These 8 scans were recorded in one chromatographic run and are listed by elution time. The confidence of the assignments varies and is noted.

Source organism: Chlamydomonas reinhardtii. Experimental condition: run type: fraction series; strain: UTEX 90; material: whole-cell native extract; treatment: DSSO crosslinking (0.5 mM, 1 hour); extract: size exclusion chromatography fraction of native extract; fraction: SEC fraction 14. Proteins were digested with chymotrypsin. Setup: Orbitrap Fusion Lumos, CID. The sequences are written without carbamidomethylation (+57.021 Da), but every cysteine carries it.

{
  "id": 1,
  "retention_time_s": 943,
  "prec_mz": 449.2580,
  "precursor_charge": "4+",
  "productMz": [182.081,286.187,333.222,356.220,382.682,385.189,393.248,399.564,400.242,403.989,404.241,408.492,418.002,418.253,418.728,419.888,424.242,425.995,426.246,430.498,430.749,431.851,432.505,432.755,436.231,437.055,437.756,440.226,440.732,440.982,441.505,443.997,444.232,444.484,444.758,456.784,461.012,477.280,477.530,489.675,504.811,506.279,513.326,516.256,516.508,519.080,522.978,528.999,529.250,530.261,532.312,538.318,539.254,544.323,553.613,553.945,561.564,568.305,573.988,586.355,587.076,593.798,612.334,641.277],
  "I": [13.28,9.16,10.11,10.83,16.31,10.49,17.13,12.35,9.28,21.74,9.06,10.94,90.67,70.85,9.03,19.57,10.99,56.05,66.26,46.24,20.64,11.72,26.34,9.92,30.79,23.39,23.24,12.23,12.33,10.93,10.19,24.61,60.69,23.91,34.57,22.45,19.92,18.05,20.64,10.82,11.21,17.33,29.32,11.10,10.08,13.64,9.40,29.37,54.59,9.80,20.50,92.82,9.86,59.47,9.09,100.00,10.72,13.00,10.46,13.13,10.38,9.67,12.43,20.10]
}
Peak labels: 182.081 (y1) | 286.187 (b5++) | 356.220 (int(EII)) | 385.189 (y6++) | 400.242 (b7++) | 426.246 (b4-NH3) | 444.758 (precursor-H2O++++) | 456.784 (b8++) | 504.811 (b9-NH3++) | 513.326 (b9++) | 538.318 (b14+++) | 612.334 (y10++) | 641.277 (y5)
Peptide candidates: {"AKRSKVEIIKEKSDY": "high, 90%"}
Formula: C79H136N22O25; Bond coverage: 6 of 14; Organism: Chlamydomonas reinhardtii

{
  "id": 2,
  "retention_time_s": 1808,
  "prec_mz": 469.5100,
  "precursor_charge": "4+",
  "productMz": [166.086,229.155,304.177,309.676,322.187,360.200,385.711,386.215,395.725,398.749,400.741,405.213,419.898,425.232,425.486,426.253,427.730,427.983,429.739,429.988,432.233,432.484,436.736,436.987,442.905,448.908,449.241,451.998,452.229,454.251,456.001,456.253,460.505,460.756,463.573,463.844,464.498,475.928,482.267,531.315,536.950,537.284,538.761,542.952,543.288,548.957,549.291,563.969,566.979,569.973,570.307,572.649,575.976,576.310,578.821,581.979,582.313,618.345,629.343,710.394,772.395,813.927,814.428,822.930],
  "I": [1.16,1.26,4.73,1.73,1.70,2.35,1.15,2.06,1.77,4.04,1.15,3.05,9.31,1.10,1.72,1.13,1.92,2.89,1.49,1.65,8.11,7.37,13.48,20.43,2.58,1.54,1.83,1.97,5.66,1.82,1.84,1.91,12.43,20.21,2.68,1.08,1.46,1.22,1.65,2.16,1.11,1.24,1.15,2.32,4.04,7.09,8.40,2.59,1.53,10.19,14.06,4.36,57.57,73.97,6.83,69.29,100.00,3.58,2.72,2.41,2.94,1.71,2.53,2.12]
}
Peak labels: 386.215 (b11+++) | 419.898 (b12+++) | 429.739 (b7++) | 448.908 (b13+++) | 449.241 (b8-H2O++) | 531.315 (y5) | 548.957 (b16+++) | 549.291 (b16+++ M+1) | 570.307 (b11-NH3++) | 578.821 (b11++) | 581.979 (b17+++) | 582.313 (b17+++ M+1) | 618.345 (y6) | 629.343 (b12++) | 813.927 (b16-H2O++) | 814.428 (b16-H2O++ M+1) | 822.930 (b16++)
Peptide candidates: {"LHSQRHVGAAVTSVNSVL": "high, 90%"}
Formula: C80H135N27O25; Bond coverage: 6 of 17; Organism: Chlamydomonas reinhardtii

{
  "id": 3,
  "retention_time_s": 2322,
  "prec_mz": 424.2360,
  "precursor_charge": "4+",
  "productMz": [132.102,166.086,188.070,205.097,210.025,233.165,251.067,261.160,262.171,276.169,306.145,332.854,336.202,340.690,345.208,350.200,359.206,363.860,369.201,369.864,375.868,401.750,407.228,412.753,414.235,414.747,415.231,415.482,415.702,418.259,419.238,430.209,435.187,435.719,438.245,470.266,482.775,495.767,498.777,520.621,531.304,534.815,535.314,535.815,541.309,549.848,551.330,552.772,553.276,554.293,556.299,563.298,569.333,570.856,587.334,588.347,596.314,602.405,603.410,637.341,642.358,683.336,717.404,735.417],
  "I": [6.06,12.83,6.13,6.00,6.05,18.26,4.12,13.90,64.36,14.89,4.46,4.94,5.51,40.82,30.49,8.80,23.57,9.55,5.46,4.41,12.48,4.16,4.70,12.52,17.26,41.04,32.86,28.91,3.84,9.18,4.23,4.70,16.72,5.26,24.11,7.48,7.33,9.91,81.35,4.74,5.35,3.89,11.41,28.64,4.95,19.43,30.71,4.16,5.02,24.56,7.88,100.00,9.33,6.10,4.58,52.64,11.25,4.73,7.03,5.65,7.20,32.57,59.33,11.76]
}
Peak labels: 132.102 (y1) | 276.169 (b5-H2O++) | 332.854 (y10+++) | 340.690 (b6-H2O++) | 369.201 (b7-H2O++) | 375.868 (y11+++) | 412.753 (y8++) | 414.235 (int(GDLK)) | 435.719 (b8++) | 438.245 (b4-H2O) | 470.266 (y9++) | 498.777 (y10++) | 551.330 (b5-H2O) | 554.293 (y11-H2O++) | 563.298 (y11++)
Peptide candidates: {"EGRLIEGDLKTGGHVL": "high, 90%"}
Formula: C73H124N22O24; Bond coverage: 5 of 15

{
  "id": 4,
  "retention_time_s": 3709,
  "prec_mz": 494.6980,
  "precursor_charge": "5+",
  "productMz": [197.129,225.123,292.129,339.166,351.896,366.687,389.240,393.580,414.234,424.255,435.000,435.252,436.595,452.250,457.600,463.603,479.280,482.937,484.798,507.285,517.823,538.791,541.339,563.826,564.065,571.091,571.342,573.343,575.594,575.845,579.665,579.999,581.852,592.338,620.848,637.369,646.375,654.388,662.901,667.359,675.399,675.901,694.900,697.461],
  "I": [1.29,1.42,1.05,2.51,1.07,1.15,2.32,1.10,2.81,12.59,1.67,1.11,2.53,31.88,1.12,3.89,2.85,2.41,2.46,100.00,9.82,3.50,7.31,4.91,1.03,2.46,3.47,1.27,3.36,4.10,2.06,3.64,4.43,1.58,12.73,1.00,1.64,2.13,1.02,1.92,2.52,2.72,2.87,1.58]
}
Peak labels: 393.580 (b12+++) | 436.595 (b13+++) | 463.603 (y12+++) | 479.280 (b14+++) | 484.798 (b10++) | 517.823 (y9++) | 541.339 (b11++) | 573.343 (y10-NH3++) | 581.852 (y10++) | 637.369 (y11-H2O++) | 646.375 (y11++) | 654.388 (b13++) | 694.900 (y12++)
Peptide candidates: {"GISKVLGKGQLPEQPVVVKAKFF": "low, 60%"}

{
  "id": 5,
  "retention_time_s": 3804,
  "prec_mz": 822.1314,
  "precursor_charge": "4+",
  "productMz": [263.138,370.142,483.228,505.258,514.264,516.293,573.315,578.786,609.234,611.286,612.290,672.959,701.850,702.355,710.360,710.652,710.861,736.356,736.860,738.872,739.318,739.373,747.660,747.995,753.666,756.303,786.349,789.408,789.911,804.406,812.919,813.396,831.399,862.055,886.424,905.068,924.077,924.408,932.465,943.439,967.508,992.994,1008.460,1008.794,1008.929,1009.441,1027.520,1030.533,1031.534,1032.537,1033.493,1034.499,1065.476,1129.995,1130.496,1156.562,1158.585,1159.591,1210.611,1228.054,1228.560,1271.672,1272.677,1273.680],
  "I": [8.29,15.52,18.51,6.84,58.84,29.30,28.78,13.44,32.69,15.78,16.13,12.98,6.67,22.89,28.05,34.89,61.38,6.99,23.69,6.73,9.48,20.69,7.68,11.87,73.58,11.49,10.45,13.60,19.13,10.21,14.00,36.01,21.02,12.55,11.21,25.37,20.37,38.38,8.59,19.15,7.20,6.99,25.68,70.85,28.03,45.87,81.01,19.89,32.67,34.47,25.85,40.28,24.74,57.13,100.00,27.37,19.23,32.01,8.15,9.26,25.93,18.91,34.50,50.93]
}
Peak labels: 263.138 (y2) | 505.258 (y9-H2O++) | 514.264 (y9++) | 516.293 (y4) | 573.315 (y5) | 578.786 (y10++) | 672.959 (b18+++) | 702.355 (y6) | 710.652 (b19+++) | 753.666 (b20+++) | 813.396 (y7-H2O) | 831.399 (y7) | 862.055 (b23+++) | 905.068 (b24+++) | 924.077 (b25+++) | 924.408 (b25+++ M+1) | 1008.460 (b27+++) | 1008.794 (b27+++ M+1) | 1008.929 (b18++) | 1027.520 (y9) | 1065.476 (b19++) | 1129.995 (b20++) | 1130.496 (b20++ M+1) | 1156.562 (y10) | 1228.054 (b22++) | 1228.560 (b22++ M+1)
Peptide candidates: {"GLDKHYPGQTEPDGEDYNIEPVEEGPRPF": "high, 90%"}
Formula: C145H209N37O51; Bond coverage: 8 of 28; Organism: Chlamydomonas reinhardtii

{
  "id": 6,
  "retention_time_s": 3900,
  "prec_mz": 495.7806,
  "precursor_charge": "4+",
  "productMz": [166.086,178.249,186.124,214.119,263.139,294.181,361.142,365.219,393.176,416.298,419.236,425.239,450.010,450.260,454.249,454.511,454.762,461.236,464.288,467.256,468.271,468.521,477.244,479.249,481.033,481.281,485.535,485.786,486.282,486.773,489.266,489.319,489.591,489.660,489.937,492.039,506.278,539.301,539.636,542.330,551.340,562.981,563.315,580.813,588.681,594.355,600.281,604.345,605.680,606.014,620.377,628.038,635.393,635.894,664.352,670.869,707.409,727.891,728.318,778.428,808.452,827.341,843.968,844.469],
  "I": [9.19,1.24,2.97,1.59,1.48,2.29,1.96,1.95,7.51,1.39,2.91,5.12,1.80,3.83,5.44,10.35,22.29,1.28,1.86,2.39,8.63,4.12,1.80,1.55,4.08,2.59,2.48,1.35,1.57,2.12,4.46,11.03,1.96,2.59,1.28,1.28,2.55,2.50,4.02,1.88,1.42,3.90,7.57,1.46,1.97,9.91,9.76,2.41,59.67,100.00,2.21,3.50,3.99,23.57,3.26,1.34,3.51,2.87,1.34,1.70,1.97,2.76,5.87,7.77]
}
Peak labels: 166.086 (y1) | 294.181 (y2) | 365.219 (y3) | 425.239 (b12+++) | 454.249 (b13+++) | 464.288 (y4) | 506.278 (b15+++) | 539.301 (b16+++) | 539.636 (b16+++ M+1) | 562.981 (b17+++) | 563.315 (b17+++ M+1) | 580.813 (b11++) | 605.680 (b18+++) | 606.014 (b18+++ M+1) | 620.377 (y6) | 707.409 (y7) | 778.428 (y16-H2O++) | 808.452 (b16++) | 843.968 (b17++) | 844.469 (b17++ M+1)
Peptide candidates: {"HRLQGAVPAETISGVVAKF": "high, 90%"}
Formula: C89H146N26O25; Bond coverage: 7 of 18; Organism: Chlamydomonas reinhardtii

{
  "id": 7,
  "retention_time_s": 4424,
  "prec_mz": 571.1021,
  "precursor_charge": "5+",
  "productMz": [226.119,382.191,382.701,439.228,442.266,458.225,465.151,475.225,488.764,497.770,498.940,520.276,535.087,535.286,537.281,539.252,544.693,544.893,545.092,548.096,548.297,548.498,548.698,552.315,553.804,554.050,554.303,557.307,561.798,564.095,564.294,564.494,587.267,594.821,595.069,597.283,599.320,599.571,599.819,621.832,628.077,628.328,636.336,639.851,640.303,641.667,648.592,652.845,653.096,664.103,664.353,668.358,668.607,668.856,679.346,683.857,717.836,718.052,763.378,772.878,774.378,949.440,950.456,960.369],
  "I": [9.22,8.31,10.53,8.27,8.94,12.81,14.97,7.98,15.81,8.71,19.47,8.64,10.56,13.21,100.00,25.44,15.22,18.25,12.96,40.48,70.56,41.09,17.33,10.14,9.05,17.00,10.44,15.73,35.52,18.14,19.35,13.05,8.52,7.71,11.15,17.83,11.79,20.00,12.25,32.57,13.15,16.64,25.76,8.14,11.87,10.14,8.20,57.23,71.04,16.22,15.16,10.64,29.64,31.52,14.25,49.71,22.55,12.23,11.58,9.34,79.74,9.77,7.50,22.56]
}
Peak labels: 226.119 (b2-H2O) | 442.266 (int(KALE)) | 458.225 (b4) | 498.940 (y13+++) | 537.281 (y14+++) | 539.252 (y4) | 548.096 (y24^5) | 548.297 (b10-H2O++) | 557.307 (b10++) | 587.267 (b5) | 621.832 (b11++) | 640.303 (y5) | 641.667 (y17+++) | 679.346 (b12++) | 683.857 (y12++) | 718.052 (y19+++)
Peptide candidates: {"DKVDELTKALEDKGVRVVTDTRSNY": "high, 90%"}
Formula: C121H203N35O44; Bond coverage: 11 of 24; Organism: Chlamydomonas reinhardtii

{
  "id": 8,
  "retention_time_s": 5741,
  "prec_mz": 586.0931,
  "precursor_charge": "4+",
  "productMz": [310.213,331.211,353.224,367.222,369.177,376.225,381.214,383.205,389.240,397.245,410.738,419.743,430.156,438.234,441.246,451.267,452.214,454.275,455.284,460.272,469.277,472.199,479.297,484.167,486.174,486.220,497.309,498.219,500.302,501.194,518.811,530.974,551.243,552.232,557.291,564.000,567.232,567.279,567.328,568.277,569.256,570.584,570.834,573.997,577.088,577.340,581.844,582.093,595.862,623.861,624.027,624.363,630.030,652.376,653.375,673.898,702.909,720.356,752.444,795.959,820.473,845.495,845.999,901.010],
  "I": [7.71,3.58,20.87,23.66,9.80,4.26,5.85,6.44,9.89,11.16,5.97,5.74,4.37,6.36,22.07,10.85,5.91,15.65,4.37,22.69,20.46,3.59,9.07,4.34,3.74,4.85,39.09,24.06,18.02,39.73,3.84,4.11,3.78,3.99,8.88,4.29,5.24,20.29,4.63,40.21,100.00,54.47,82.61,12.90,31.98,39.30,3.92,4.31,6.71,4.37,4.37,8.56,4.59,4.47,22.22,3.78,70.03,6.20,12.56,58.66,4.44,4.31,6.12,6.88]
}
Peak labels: 353.224 (b3) | 367.222 (b7-H2O++) | 376.225 (b7++) | 410.738 (b8-H2O++) | 419.743 (b8++) | 454.275 (b4) | 460.272 (b9-H2O++) | 469.277 (b9++) | 518.811 (b10++) | 530.974 (y14+++) | 564.000 (y15+++) | 567.328 (b11-H2O++) | 581.844 (precursor-NH3++++) | 582.093 (precursor-NH3++++ M+1) | 595.862 (y10++) | 623.861 (b12-H2O++) | 624.363 (b12-NH3++) | 630.030 (y17+++) | 652.376 (b6) | 653.375 (y11++) | 673.898 (b13-NH3++) | 702.909 (y12++) | 752.444 (y13++) | 795.959 (b15++) | 820.473 (b8-H2O) | 845.495 (b16++) | 845.999 (b16++ M+1) | 901.010 (b17-H2O++)
Peptide candidates: {"RVPTPTVSVVDLVVQVEKKTF": "very high, 99%"}
Formula: C107H181N27O31; Bond coverage: 10 of 20; Organism: Chlamydomonas reinhardtii